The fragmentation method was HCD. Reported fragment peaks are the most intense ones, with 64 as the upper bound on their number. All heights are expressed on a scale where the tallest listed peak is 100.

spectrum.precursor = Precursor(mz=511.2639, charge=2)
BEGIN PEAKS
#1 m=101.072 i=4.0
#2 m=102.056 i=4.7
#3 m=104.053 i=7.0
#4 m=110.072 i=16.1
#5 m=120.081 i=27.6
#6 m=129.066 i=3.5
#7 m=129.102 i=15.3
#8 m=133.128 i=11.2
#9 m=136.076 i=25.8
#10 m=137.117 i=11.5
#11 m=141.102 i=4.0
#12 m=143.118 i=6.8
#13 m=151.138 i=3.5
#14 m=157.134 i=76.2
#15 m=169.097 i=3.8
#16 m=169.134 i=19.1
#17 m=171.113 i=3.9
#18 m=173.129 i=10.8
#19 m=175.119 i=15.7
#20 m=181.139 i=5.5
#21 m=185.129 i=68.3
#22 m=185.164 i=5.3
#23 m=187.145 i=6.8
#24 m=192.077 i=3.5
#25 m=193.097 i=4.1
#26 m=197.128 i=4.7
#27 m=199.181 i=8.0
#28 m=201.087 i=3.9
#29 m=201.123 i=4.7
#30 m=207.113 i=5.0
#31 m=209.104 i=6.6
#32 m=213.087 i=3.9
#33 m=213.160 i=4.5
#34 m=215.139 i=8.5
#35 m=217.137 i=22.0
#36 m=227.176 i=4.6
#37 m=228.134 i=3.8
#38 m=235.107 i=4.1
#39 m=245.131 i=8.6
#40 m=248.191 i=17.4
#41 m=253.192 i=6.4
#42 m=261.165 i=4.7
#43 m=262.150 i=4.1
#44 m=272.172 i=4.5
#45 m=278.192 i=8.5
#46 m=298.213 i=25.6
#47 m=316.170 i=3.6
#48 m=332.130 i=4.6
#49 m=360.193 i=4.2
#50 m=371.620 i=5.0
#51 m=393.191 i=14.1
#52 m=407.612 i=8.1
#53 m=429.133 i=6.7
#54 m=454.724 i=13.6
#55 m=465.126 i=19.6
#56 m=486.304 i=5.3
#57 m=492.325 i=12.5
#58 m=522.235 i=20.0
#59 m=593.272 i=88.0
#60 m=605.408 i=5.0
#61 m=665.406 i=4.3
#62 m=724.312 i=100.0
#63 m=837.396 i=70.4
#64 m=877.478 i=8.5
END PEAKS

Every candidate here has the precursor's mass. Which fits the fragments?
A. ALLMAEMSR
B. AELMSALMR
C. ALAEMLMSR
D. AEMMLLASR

Choice A, ALLMAEMSR.

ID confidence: high, 99%
Annotation:
* 102.056 = immonium E
* 104.053 = immonium M
* 157.134 = a2
* 175.119 = y1
* 185.129 = b2
* 199.181 = internal LL-CO
* 201.087 = internal AE
* 217.137 = internal LM-CO
* 227.176 = internal LL
* 245.131 = internal LM
* 262.150 = y2
* 298.213 = b3
* 316.170 = internal LMA
* 332.130 = internal MAE
* 393.191 = y3
* 522.235 = y4
* 593.272 = y5
* 724.312 = y6
* 837.396 = y7